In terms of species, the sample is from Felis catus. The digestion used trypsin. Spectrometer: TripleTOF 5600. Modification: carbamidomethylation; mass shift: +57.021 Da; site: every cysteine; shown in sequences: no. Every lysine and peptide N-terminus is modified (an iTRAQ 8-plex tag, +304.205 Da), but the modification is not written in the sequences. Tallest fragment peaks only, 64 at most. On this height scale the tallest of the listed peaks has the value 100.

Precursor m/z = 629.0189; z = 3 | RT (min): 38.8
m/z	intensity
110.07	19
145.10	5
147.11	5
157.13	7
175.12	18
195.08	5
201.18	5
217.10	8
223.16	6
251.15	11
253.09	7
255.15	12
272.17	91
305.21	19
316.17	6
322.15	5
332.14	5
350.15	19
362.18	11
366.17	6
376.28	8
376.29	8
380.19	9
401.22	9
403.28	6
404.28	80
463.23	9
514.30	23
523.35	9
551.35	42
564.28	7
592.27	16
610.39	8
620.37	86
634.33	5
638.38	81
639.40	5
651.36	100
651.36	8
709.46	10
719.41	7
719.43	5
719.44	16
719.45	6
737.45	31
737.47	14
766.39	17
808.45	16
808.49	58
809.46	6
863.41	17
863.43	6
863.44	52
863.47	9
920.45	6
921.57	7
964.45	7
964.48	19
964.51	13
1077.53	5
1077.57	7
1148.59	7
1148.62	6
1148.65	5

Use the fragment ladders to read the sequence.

Precursor: m/z 629.0189; charge: 3+; neutral mass: 1884.035 Da.

y series from the C-terminal end, starting value H2O + H+ (19.018):
y1 175.12: +156.10 = R
y2 272.17: +97.05 = P
y3 401.22: +129.05 = E
y4 514.30: +113.08 = L/I
y5 651.36: +137.06 = H
y6 766.39: +115.03 = D
y7 863.44: +97.05 = P
y8 964.48: +101.04 = T
y9 1077.57: +113.09 = L/I
y10 1148.59: +71.02 = A
Going from the last y ion to the whole peptide (MH+): 736.45 = a gap, not read here

Take a proton (1.007) as the start and read the b series from the N-terminus:
b1 404.28: +403.27 = V with the terminal +304.21
b2 551.35: +147.07 = F
b3 638.38: +87.03 = S
b4 737.45: +99.07 = V
b5 808.49: +71.04 = A
b6 921.57: +113.08 = L/I

So the match is VFSVAITPDHLEPR, and its mass works out to 1884.041 Da. Caveat: nothing in these steps tells L from I.

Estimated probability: 0.99
Ion assignments: 651.36 is y5, 272.17 is y2, 620.37 is b3-H2O, 638.38 is b3, 404.28 is b1, 808.49 is b5, 863.44 is y7, 551.35 is b2, 737.45 is b4, 514.30 is y4, 350.15 is internal-PDH, 305.21 is cleaved tag, 964.48 is y8, 110.07 is H immonium, 175.12 is y1, 766.39 is y6, 592.27 is internal-PDHLE, 719.44 is b4-H2O, 255.15 is y2-NH3, 362.18 is internal-HLE-H2O, 251.15 is internal-HL, 709.46 is a4, 401.22 is y3, 523.35 is a2, 380.19 is internal-HLE, 463.23 is internal-PDHL, 376.29 is a1, 610.39 is a3, 253.09 is internal-DH, 1148.59 is y10, 921.57 is b6, 1077.57 is y9, 223.16 is internal-HL-CO, 634.33 is y5-NH3